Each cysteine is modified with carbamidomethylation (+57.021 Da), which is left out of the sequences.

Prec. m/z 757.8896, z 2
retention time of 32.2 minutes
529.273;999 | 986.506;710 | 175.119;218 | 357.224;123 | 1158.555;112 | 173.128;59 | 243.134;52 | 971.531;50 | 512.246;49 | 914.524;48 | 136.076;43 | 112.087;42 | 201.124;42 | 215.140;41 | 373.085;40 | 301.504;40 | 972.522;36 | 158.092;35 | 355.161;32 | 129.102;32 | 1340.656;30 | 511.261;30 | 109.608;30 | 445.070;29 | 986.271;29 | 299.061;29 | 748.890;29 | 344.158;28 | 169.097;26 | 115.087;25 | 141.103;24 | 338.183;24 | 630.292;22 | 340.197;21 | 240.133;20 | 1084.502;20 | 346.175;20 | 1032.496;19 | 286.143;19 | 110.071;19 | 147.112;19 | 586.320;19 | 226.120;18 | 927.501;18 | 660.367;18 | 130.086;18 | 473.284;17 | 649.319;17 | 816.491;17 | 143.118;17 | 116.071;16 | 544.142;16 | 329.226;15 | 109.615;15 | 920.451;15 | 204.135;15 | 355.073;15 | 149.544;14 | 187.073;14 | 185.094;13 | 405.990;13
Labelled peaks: y1 (175.119), y5 (529.273), y12 (1158.555), b2 (201.124), b3 (357.224), b10 (986.506), b14 (1340.656), y1-NH3 (158.092), y3-NH3 (344.158), y5-H2O (511.261), y5-NH3 (512.246), y13-NH3++ (649.319), b3-NH3 (340.197), a2 (173.128), a3 (329.226), parent-H2O++ (748.890), internal PA-CO (141.103), internal PA (169.097), internal AD (187.073), internal PAG (226.120), internal PAA (240.133), internal ADPA (355.161), immonium R-NH3 (112.087)
Match: SLRPAAFGADPAGER 90%
Molecular formula: C65H103N21O21 | Precursor error: +0.6 ppm | Intensity explained: 74% | Bond coverage: 4 of 14 | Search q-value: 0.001 | Protein's organism: Streptomyces peucetius | Order taken from the database: S1-L2, P4-D10, P11-E14

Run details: Sample species: Streptomyces peucetius subsp. caesius. The protease used was trypsin. Run on Q Exactive HF, fragmented with HCD.